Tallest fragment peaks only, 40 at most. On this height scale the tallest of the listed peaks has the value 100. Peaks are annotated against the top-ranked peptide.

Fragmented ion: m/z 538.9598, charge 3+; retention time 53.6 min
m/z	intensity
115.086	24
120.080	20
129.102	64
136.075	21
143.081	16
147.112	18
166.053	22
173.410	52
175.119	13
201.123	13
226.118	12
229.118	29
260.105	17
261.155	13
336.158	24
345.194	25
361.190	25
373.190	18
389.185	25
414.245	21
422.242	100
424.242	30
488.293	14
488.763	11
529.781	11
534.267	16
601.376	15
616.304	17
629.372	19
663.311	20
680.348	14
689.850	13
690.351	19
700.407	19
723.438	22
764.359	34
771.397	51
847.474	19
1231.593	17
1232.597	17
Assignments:
* 147.112 = y1+ +K
* 261.155 = y2+ +N
* 534.267 = y4+ +C[+57.0215]L
* 663.311 = y5+ +E
* 764.359 = y6+ +T
* 1231.593 = y10+
* 616.304 = y10++
* 680.348 = y11++ +K
* 143.081 = b2+ +AA
* 723.438 = b7+
* 129.102 = y1-H2O+
* 115.086 = a2+
* 1232.597 = y10+ 13C
Peptide: AAIKPLEQTEC[+57.0215]LNK
Chance of being right: 99%
Modifications: carbamidomethylation on C11
Formula: C69H119N19O23S
Theoretical neutral mass: 1613.8447 Da
Precursor error: +8.0 ppm
Protein match: Nesprin-2 (SYNE2, Q8WXH0)
Neutral mass: 1613.858 Da

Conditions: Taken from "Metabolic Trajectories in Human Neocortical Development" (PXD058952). Origin (species): Homo sapiens. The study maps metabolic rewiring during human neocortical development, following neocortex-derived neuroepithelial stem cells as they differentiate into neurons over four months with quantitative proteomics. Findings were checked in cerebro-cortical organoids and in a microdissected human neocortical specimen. Digested with trypsin. Instrument: Orbitrap Fusion; fragmentation: HCD.